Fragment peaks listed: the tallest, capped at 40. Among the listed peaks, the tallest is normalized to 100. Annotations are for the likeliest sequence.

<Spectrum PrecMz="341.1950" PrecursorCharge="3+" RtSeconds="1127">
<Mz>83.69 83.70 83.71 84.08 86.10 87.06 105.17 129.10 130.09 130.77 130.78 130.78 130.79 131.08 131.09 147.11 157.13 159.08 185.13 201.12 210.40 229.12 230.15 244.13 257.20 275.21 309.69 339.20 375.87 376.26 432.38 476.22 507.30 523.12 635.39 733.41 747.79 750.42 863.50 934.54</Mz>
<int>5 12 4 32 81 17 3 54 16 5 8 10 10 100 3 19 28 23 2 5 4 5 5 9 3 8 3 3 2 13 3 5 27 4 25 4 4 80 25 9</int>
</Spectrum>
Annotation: 131.08 = a2, 86.10 = immonium L/I, 750.42 = y6, 129.10 = y1-18, 84.08 = immonium K-17, 157.13 = int. AI-28, 507.30 = y4, 635.39 = y5, 863.50 = y7, 159.08 = b2, 147.11 = y1, 130.09 = y1-17, 376.26 = y3, 244.13 = int. DK, 934.54 = y8, 275.21 = y2, 476.22 = int. DKMT, 229.12 = int. ID, 201.12 = int. ID-28, 230.15 = int. TK, 309.69 = y5-17^2+, 257.20 = y2-18, 185.13 = int. AI
Candidates, best first:
1) SAIDKMTKK, 0.99
Modified residues: none
Calculated mass: 1020.5638 Da
Mass error: -0.6 ppm
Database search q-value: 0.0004
Protein: Catenin alpha-1 (CTNNA1, P35221)
Location: 366-374
Organism: Homo sapiens
Precursor neutral mass: 1020.563 Da

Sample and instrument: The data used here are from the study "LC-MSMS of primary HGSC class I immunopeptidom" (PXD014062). Sample: Homo sapiens. Experimental condition: material: ovarian tumor tissue; clinical group: high-grade serous ovarian carcinoma; extract: MHC class I immunoprecipitated peptides (W6/32). Prep note: protease digestion skipped. Mass spectrometer used: Q Exactive HF.